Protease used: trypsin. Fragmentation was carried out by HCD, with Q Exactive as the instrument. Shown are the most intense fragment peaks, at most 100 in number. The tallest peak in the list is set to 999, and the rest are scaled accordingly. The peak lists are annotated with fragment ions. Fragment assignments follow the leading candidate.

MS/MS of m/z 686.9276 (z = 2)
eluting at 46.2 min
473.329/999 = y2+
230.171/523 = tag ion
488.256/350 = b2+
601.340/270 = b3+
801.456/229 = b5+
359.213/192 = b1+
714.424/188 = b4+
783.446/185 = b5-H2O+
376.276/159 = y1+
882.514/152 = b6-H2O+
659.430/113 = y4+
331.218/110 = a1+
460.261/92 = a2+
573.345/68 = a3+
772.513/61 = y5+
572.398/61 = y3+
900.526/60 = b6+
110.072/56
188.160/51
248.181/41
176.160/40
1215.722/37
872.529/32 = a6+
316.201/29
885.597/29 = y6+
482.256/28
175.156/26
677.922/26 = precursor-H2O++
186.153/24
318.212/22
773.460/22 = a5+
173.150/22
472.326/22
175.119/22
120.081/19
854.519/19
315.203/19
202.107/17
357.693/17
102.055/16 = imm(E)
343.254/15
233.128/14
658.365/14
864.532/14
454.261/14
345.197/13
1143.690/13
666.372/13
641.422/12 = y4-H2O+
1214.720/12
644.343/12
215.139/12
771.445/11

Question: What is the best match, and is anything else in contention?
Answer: [+229.1629]-EELLSVPK[+229.1629]
Estimated probability: 0.99

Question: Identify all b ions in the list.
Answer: b1, b2, b3, b4, b5 and b6.

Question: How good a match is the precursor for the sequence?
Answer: Expected m/z 686.9262; deviation +2.0 ppm.

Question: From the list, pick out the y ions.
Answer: y1, y2, y3, y4, y5 and y6.